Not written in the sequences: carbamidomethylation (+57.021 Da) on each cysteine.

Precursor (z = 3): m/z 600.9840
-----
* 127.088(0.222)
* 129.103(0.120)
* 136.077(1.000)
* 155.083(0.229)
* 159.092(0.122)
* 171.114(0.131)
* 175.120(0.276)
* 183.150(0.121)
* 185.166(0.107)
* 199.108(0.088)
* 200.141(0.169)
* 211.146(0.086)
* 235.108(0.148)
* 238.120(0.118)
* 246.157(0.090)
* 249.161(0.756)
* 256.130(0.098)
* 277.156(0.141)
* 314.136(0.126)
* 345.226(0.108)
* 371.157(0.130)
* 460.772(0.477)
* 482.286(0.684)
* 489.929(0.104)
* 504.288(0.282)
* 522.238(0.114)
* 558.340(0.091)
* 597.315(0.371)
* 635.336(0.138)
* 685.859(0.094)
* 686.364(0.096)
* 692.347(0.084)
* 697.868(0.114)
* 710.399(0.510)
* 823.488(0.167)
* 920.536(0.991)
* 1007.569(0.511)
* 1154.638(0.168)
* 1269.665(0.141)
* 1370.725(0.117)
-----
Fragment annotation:
- 175.12: y1
- 246.16: y2
- 345.23: y3
- 482.29: y4
- 597.32: y5
- 710.40: y6
- 823.49: y7
- 920.54: y8
- 460.77: y8++
- 1007.57: y9
- 504.29: y9++
- 1154.64: y10
- 1269.67: y11
- 635.34: y11++
- 1370.73: y12
- 685.86: y12++
- 489.93: y13+++
- 277.16: b2
- 249.16: a2
- 127.09: internal GP-CO
- 155.08: internal GP
- 171.11: internal VA
- 183.15: internal PI-CO
- 199.11: internal PT
- 211.15: internal PI
- 235.11: internal FS
- 238.12: internal GPT-H2O
- 256.13: internal GPT
- 314.14: internal PTN[+0.9840]
- 371.16: internal GPTN[+0.9840]
- 136.08: immonium Y
- 686.36: y12++ isotope
Putative peptide: LYGPTN[+0.9840]FSPIIN[+0.9840]HVAR, probability 0.99
PTMs: deamidation on N6 and deamidation on N12 | Precursor error: +5.3 ppm | Share of listed intensity explained: 90% | Cleavages seen: 14 of 15 | Protein: Copine-3 (CPNE3, O75131) | Taxon: Homo sapiens | Stretches of unproven order: L1-Y2

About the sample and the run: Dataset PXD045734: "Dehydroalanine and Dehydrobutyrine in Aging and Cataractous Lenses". In terms of species, the sample is from Homo sapiens. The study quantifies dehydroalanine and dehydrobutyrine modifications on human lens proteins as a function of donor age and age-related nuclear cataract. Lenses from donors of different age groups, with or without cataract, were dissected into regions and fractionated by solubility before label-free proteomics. Recorded for this sample: material: lens fiber cells; extract: urea-insoluble fraction. Protease: trypsin. Spectra were recorded on Q Exactive using HCD fragmentation.